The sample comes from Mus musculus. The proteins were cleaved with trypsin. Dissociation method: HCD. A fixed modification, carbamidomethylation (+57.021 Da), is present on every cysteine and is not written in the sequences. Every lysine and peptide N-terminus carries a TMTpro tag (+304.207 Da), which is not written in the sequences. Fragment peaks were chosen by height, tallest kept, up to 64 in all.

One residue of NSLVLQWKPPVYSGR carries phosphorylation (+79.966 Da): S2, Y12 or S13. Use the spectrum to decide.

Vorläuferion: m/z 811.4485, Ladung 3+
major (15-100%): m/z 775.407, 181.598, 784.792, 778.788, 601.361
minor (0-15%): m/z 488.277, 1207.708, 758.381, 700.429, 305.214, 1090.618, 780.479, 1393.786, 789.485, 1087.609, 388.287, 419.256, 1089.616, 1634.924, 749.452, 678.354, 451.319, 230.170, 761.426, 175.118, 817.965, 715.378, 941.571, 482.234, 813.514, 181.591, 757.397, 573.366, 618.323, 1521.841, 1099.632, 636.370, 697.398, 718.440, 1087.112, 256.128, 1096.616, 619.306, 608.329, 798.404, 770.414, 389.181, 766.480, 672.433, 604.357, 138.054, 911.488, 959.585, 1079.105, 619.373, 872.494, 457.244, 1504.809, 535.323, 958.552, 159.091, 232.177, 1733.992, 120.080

What is seen for y7 at 775.407, y8 at 1207.708 and y9 at 1393.786 fits S2 and does not fit Y12. S2 accounts for y7 at 775.407, y8 at 1207.708 and y9 at 1393.786, which S13 cannot do. S2 is the site: NS(+79.97)LVLQWKPPVYSGR.

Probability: 99%
What each peak is:
y1 175.118
y4 482.234
y6 678.354
y7 775.407
y8 1207.708
y8^2 604.357
y9 1393.786
y9^2 697.398
y10 1521.841
y10^2 761.426
y11 1634.924
y11^2 817.965
y12 1733.992
b1 419.256
b4 798.404
b5 911.488
y7-H2O 757.397
y7-NH3 758.381
y10-NH3 1504.809
y14-H3PO4^2 958.552
b2-H3PO4 488.277
b3-H3PO4 601.361
b4-H3PO4 700.429
b5-H3PO4 813.514
b6-H3PO4 941.571
b8-H3PO4^2 780.479
a4 770.414
parent-H3PO4^3 778.788
int PPVY 457.244
imm(W) 159.091
tag ion 305.214